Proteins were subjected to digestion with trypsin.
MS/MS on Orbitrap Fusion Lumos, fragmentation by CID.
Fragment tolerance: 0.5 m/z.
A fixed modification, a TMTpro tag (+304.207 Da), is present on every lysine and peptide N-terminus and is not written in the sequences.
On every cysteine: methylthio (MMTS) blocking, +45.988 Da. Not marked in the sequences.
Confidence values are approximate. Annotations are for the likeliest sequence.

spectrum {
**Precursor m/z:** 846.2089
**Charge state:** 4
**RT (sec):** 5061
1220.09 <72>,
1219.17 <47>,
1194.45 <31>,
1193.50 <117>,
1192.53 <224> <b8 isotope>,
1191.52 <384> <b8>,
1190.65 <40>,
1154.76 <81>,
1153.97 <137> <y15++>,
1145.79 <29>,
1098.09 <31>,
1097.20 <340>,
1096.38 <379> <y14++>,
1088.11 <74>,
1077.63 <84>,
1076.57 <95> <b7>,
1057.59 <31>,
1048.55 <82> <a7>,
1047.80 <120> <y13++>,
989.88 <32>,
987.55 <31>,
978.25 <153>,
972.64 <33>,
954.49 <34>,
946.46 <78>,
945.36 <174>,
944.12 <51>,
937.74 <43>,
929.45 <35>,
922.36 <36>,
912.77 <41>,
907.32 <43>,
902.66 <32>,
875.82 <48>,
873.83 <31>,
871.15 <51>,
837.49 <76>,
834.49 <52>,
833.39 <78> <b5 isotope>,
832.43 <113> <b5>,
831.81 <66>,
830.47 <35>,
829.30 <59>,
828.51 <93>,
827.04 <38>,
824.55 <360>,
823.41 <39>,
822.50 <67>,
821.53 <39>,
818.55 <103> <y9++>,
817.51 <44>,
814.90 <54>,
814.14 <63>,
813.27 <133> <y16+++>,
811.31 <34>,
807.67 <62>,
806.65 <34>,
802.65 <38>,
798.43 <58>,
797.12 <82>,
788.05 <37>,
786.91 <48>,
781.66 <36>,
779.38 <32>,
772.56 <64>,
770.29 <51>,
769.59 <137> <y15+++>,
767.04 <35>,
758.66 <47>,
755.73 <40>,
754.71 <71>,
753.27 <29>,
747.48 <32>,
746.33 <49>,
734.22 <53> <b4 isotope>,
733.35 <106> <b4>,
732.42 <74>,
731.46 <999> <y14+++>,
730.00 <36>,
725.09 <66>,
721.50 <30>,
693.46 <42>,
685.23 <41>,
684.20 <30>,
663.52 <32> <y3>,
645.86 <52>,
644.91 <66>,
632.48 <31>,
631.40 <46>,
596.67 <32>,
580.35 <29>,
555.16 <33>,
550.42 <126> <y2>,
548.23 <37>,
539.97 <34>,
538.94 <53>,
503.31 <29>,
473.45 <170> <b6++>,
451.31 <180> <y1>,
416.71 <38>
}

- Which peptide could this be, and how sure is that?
  ELADVLMDPPMDDQPGEKELVK
Confidence in the match: almost certain

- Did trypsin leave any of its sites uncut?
  The sequence shows 1: after K18.